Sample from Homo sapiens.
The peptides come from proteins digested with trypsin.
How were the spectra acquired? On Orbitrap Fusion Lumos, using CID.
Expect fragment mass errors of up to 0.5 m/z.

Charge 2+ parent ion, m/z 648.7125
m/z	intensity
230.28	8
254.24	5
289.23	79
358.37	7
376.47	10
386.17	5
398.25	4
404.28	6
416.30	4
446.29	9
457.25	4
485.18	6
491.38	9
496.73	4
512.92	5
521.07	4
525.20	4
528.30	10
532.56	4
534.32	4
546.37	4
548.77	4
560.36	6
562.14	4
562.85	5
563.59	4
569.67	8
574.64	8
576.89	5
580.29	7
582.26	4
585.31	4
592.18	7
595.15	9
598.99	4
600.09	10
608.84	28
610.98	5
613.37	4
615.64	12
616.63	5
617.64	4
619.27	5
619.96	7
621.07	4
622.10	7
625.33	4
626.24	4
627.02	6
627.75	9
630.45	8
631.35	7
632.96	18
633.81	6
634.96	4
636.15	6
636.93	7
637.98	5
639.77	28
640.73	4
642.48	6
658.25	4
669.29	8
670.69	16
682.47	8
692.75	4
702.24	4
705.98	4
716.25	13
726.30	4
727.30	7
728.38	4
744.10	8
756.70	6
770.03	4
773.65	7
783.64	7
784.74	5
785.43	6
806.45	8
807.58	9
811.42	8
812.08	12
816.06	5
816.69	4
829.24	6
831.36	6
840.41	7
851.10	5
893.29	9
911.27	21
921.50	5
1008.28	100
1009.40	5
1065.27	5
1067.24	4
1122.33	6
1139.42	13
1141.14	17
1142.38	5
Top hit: [TMT6plex]-SEC[Methylthio]C[Methylthio]C[Methylthio]DGGR [secure, 98%]
Mods: a TMT 6/10/11-plex tag on the N-terminus, methylthio (MMTS) blocking on C3, methylthio (MMTS) blocking on C4 and methylthio (MMTS) blocking on C5; Chemical formula: C42[13C]4H78N13[15N]O17S6; Theoretical neutral mass: 1295.4098 Da; Intensity explained: 33%; Backbone bonds with an ion: 6 of 8; Order not shown by the fragments: S1-E2
Fragment matches:
- b6, 1008.28
- y3 or a1, 289.23
- precursor-H2O(2+), 639.77
- a4, 716.25
- b5, 893.29
- b3, 595.15
- b2, 446.29
- y4, 404.28
- b8, 1122.33
- b6 13C, 1009.40
- b7, 1065.27
- y4-H2O, 386.17
- b4-H2O, 726.30
- y6, 702.24